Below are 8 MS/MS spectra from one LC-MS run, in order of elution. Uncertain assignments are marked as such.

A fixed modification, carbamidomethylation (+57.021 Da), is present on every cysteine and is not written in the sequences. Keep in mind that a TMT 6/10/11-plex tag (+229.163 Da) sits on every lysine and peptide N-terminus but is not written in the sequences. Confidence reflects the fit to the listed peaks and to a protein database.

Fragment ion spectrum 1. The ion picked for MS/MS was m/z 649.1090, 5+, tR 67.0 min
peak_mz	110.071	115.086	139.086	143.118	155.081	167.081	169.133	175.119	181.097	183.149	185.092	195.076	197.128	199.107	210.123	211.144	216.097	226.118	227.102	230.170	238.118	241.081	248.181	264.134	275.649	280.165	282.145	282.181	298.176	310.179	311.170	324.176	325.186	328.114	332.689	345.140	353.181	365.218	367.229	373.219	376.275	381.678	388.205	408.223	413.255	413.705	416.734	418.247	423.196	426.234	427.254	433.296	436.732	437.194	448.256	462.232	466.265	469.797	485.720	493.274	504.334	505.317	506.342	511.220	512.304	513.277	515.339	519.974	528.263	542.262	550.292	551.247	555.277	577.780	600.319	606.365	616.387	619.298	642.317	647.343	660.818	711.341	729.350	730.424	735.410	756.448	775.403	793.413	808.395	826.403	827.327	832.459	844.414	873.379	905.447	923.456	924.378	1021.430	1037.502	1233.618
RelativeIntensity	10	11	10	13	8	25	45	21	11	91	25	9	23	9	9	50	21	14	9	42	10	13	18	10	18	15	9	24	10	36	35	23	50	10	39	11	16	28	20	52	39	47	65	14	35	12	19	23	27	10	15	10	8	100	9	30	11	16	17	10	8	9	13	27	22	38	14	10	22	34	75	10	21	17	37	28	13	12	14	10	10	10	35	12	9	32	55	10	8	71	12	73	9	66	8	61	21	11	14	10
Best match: HGGS(ph)PQPLATTPLSQEPVNPPSEAS(ph)PTR, probability 99%
Theoretical neutral mass: 3240.5056 Da
Order not fixed by the main ion series: G2-Q6, T10-N19, S22-S25, P26-T27
Assignments:
110.071	H immonium
167.081	PS-H2O internal
169.133	PV-CO internal
175.119	y1
181.097	TP-H2O internal
183.149	PL-CO internal
185.092	PS internal
197.128	PV internal
199.107	TP internal
211.144	PL internal
216.097	SQ internal
226.118	PQ internal
227.102	EP internal
230.170	whole tag
264.134	PPS-H2O internal
275.649	b4-H3PO4++
280.165	PLS-H2O internal
282.145	PPS internal
282.181	PLA internal
298.176	PLS internal
311.170	PVN internal
324.176	b5-H3PO4++
345.140	SQE internal
367.229	b1
373.219	y3
388.205	b6-H3PO4++
408.223	PVNP internal
413.705	y8-H3PO4++
426.234	PLSQ internal
436.732	b7-H3PO4++
437.194	b6++
462.232	y9-H3PO4++
485.720	b7++
493.274	b8-H3PO4++
511.220	y9++
513.277	y5-H3PO4
542.262	b8++
550.292	b4-H3PO4
555.277	PLSQE internal
577.780	b9++
619.298	b10-H2O++
642.317	y6-H3PO4
647.343	b5-H3PO4
729.350	y7-H3PO4
775.403	b6-H3PO4
826.403	y8-H3PO4
827.327	y7
873.379	b6
923.456	y9-H3PO4
924.378	y8
1021.430	y9
1037.502	y10-H3PO4
1233.618	y12-H3PO4

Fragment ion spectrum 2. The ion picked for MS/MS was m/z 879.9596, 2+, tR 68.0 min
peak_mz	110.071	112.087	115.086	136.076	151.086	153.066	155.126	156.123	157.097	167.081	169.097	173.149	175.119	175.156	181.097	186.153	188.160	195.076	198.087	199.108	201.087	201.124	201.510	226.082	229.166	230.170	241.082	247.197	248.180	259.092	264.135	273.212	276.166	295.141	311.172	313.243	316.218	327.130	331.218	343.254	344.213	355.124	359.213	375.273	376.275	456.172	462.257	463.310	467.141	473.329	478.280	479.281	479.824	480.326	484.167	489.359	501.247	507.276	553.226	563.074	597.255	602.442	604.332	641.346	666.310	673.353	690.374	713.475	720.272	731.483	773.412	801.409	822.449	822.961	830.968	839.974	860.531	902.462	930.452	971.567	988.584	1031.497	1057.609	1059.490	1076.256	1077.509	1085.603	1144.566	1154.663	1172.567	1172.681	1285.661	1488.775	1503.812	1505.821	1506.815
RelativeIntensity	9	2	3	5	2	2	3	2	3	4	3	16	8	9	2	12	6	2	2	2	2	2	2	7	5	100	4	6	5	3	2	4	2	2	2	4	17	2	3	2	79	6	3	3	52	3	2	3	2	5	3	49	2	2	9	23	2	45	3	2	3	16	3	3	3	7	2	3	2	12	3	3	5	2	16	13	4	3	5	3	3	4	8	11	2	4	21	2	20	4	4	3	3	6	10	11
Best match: NYPS(ph)QEELIK, probability 99%
Theoretical neutral mass: 1757.9007 Da
Order not fixed by the main ion series: none
Assignments:
136.076	Y immonium
230.170	whole tag
241.082	EE-H2O internal
259.092	EE internal
316.218	a1
344.213	b1
376.275	y1
479.281	a2
489.359	y2
507.276	b2
602.442	y3
604.332	b3
673.353	b4-H3PO4
713.475	y4-H2O
731.483	y4
801.409	b5-H3PO4
830.968	precursor-H3PO4++
860.531	y5
930.452	b6-H3PO4
971.567	y6-NH3
988.584	y6
1057.609	y7-H3PO4
1059.490	b7-H3PO4
1154.663	y8-H3PO4
1172.567	b8-H3PO4
1285.661	b9-H3PO4

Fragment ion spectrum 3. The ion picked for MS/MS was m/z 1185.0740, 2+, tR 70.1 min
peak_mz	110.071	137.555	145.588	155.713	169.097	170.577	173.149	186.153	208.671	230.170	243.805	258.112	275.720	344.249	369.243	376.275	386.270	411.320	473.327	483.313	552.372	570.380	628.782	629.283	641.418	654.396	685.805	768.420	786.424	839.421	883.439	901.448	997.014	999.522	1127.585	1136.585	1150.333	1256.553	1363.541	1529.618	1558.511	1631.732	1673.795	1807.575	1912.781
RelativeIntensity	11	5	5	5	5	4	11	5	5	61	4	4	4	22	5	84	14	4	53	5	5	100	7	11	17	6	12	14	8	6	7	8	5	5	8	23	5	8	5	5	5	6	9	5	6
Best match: RT(ph)PSDDEEDNLFAPPK, probability 60%; else RTPS(ph)DDEEDNLFAPPK, probability 40%
Assignments for the first candidate:
169.097	AP internal
230.170	whole tag
376.275	y1
386.270	b1
473.327	y2
552.372	y3-H2O
570.380	y3
628.782	b9-H3PO4++
629.283	b9-H3PO4++ 13C
641.418	y4
685.805	b10-H3PO4++
768.420	b5-H3PO4
883.439	b6-H3PO4
1256.553	b9-H3PO4

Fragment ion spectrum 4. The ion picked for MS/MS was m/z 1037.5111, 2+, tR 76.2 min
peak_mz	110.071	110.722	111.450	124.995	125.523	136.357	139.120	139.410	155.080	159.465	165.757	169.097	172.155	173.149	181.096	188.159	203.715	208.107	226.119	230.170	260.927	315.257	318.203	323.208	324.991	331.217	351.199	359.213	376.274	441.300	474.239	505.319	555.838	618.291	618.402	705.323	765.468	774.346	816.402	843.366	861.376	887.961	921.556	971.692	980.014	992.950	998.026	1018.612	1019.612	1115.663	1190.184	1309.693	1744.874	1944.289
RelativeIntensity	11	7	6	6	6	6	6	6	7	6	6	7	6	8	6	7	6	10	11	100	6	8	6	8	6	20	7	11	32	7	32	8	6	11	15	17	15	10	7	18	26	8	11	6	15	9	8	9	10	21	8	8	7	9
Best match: EDSGSSS(ph)PPGVFLEK, probability 75%; else EDSGSS(ph)SPPGVFLEK, probability 20%
Assignments for the first candidate:
230.170	whole tag
331.217	a1
351.199	PPGV internal
359.213	b1
376.274	y1
474.239	b2
505.319	y2
618.291	b4
618.402	y3
705.323	b5
765.468	y4
774.346	b6-H2O
861.376	b7-H3PO4
921.556	y6
1018.612	y7
1019.612	y7 13C
1115.663	y8

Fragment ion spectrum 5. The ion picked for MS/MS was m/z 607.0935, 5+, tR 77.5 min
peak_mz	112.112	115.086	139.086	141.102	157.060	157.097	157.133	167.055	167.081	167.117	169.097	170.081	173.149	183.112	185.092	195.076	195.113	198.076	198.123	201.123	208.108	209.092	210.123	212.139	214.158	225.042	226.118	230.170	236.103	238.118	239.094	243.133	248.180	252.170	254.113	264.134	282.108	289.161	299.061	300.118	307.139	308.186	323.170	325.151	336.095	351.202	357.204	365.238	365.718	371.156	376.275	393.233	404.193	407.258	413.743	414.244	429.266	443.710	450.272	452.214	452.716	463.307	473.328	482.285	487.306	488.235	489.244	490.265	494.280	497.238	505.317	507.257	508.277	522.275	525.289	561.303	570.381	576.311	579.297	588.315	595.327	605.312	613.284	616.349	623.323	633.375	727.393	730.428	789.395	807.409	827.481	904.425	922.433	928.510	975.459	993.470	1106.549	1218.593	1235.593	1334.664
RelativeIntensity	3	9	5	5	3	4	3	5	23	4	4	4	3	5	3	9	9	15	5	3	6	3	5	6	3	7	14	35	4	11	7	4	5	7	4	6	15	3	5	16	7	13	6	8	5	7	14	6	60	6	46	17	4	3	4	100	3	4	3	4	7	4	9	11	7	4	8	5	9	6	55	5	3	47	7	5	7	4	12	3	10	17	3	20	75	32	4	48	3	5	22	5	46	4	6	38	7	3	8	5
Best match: YETPSDAIEVIS(ph)PASS(ph)PAPPQEK, probability 65%; else YETPSDAIEVIS(ph)PAS(ph)SPAPPQEK, probability 20%; else YETPSDAIEVISPAS(ph)S(ph)PAPPQEK, probability 10%
Assignments for the first candidate:
141.102	PA-CO internal
157.097	PS-CO internal
167.081	PS-H2O internal
167.117	PP-CO internal
169.097	PA internal
185.092	PS internal
195.113	PP internal
198.123	PQ-CO internal
226.118	PQ internal
230.170	whole tag
243.133	IE internal
282.108	PSD-H2O internal
300.118	PSD internal
308.186	y3-H2O++
323.170	PPQ internal
336.095	S(ph)PA internal
357.204	y4-NH3++
365.238	a1
365.718	y4++
371.156	PSDA internal
376.275	y1
393.233	b1
414.244	y5++
452.214	PPQE internal
487.306	y2-H2O
494.280	a2
505.317	y2
522.275	b2
576.311	y9-H3PO4++
595.327	a3
605.312	b3-H2O
613.284	PSDAIE internal
616.349	y3-NH3
623.323	b3
633.375	y3
730.428	y4
789.395	b5-H2O
807.409	b5
827.481	y5
904.425	b6-H2O
922.433	b6
975.459	b7-H2O
993.470	b7
1106.549	b8
1235.593	b9
1334.664	b10

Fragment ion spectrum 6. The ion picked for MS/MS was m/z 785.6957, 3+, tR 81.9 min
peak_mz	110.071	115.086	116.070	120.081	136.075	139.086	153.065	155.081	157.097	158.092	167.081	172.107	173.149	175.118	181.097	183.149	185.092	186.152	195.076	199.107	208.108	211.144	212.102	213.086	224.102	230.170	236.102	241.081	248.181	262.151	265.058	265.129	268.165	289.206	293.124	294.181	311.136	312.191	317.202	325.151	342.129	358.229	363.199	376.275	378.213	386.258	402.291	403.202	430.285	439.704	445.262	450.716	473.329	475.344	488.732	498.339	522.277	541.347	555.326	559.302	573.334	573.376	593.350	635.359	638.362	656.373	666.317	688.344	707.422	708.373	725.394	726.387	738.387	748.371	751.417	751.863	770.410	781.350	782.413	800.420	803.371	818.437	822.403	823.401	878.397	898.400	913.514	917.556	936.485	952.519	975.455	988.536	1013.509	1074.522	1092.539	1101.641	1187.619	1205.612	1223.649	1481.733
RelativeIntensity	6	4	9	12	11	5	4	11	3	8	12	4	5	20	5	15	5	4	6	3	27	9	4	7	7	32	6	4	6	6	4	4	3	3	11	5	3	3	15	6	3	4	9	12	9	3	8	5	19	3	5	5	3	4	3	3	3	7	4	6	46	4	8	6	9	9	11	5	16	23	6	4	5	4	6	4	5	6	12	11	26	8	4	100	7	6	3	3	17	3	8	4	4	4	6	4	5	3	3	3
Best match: SIYDDISS(ph)PGLGST(ph)PLTSR, probability 75%; else SIYDDIS(ph)SPGLGST(ph)PLTSR, probability 20%
Assignments for the first candidate:
136.075	Y immonium
158.092	y1-NH3
175.118	y1
230.170	whole tag
262.151	y2
268.165	PGL internal
289.206	a1
294.181	PLT-H2O internal
312.191	PLT internal
317.202	b1
363.199	y3
402.291	a2
430.285	b2
555.326	y5-H2O
573.334	y5
593.350	b3
656.373	y6-H3PO4
708.373	b4
800.420	y8-H3PO4
823.401	b5
898.400	y8
913.514	y9-H3PO4
936.485	b6
1092.539	b8-H3PO4

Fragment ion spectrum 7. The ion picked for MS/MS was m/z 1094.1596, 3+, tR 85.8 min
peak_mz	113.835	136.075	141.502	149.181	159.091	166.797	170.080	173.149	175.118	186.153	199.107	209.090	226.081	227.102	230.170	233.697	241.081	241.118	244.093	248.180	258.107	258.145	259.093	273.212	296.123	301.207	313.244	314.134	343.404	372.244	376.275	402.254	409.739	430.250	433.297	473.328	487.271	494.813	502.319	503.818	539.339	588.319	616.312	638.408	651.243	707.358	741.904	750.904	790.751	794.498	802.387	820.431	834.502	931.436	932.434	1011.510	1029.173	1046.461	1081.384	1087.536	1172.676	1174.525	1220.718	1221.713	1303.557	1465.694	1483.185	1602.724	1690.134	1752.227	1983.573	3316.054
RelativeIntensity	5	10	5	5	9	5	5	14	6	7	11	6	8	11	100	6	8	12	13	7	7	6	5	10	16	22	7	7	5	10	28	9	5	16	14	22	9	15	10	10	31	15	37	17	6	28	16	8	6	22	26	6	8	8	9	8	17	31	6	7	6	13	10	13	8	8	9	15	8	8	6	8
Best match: AEGEWEDQEALDYFS(ph)DKES(ph)GK, probability 60%; else AEGEWEDQEALDY(ph)FSDKES(ph)GK, probability 30%
Assignments for the first candidate:
136.075	Y immonium
159.091	W immonium
230.170	whole tag
273.212	a1
301.207	b1
376.275	y1
402.254	a2
430.250	b2
433.297	y2
487.271	b3
494.813	y5-H3PO4++
502.319	y3-H3PO4
588.319	a4
616.312	b4
802.387	b5
931.436	b6
932.434	b6 13C
1046.461	b7
1174.525	b8
1303.557	b9
1602.724	b12

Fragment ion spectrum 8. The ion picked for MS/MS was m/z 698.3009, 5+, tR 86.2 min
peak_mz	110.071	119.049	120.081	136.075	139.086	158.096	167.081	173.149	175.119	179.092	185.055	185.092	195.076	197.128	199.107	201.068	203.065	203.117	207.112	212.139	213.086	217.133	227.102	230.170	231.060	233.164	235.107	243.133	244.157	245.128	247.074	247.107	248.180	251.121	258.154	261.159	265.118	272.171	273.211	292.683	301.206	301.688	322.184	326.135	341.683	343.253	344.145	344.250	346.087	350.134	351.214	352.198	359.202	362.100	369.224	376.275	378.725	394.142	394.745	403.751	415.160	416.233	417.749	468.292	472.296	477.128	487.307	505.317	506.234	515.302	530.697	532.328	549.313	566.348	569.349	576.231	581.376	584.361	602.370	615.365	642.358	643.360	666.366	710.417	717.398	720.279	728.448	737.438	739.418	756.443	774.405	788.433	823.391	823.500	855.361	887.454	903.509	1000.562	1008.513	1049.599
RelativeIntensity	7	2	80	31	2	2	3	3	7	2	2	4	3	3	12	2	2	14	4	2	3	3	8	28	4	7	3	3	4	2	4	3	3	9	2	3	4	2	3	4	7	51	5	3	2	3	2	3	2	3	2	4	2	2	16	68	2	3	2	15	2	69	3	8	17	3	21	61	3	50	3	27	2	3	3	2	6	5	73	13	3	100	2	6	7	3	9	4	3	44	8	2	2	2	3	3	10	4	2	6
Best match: ADVQLFMDDDS(ph)YSHHS(ph)GLEYADPEK, probability 10%; else ADVQLFMDDDSYS(ph)HHS(ph)GLEYADPEK, probability 10%; else ADVQLFMDDDSYSHHS(ph)GLEY(ph)ADPEK, probability 10%; else ADVQLFMDDDS(ph)YSHHSGLEY(ph)ADPEK, probability 10%
Assignments for the first candidate:
110.071	H immonium
120.081	F immonium
136.075	Y immonium
185.092	DP-CO internal
199.107	PE-CO internal
203.065	DD-CO internal
207.112	YA-CO internal
213.086	DP internal
227.102	PE internal
230.170	whole tag
231.060	DD internal
233.164	LF-CO internal
235.107	YA internal
243.133	LE internal
244.157	y2-H2O++
247.074	MD internal
261.159	LF internal
273.211	a1
292.683	y3-H2O++
301.206	b1
301.688	y3++
346.087	DDD internal
350.134	YAD internal
359.202	y4++
362.100	MDD internal
376.275	y1
394.142	FMD internal
416.233	b2
477.128	MDDD internal
487.307	a3
505.317	y2
515.302	b3
584.361	y3-H2O
602.370	y3
615.365	a4
643.360	b4
717.398	y4
728.448	a5
739.418	b5-NH3
756.443	b5
788.433	y5
903.509	b6

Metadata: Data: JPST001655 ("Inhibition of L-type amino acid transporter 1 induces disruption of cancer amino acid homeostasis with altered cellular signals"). Species: Homo sapiens. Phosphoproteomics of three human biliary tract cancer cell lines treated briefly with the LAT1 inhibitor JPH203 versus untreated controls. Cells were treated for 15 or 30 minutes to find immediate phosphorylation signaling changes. The sample: material: biliary tract cancer cells; strain: KKU-100; time: 15 min; extract: Fe(III)-IMAC phosphopeptide enrichment. The protease here was trypsin. Mass spectrometer used: Q Exactive.